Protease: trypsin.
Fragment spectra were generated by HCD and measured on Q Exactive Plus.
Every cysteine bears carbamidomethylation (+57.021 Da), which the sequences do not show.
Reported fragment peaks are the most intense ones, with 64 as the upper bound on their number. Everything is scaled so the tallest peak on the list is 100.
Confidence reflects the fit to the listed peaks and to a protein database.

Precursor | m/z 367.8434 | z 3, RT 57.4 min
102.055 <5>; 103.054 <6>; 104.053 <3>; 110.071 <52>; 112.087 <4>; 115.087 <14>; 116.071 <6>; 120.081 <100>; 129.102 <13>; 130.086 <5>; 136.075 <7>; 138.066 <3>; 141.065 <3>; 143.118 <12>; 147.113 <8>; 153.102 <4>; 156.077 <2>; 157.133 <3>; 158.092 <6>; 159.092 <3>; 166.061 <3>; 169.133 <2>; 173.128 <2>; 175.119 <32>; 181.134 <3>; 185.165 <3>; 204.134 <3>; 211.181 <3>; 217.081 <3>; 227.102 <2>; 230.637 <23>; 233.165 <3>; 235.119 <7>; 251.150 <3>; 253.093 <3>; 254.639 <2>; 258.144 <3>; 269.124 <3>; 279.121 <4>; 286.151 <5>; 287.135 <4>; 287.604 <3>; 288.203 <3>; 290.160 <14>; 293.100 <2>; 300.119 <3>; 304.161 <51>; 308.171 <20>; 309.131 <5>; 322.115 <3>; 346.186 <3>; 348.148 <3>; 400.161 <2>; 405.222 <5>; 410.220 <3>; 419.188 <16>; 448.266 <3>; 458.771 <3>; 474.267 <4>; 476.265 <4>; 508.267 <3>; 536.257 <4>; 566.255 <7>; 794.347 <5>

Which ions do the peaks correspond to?
- 175.119: y1
- 304.161: y2
- 419.188: y3
- 566.255: y4
- 794.347: y6
- 308.171: b3
- 405.222: b4
- 158.092: y1-NH3
- 286.151: y2-H2O
- 287.135: y2-NH3
- 153.102: b2-H2O
- 290.160: b3-H2O
- 143.118: a2
- 235.119: internal HP
- 251.150: internal LH
- 102.055: immonium E
- 104.053: immonium M
- 110.071: immonium H
- 112.087: immonium R-NH3
- 120.081: immonium F

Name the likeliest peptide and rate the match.
GLHPMFDER (almost certain)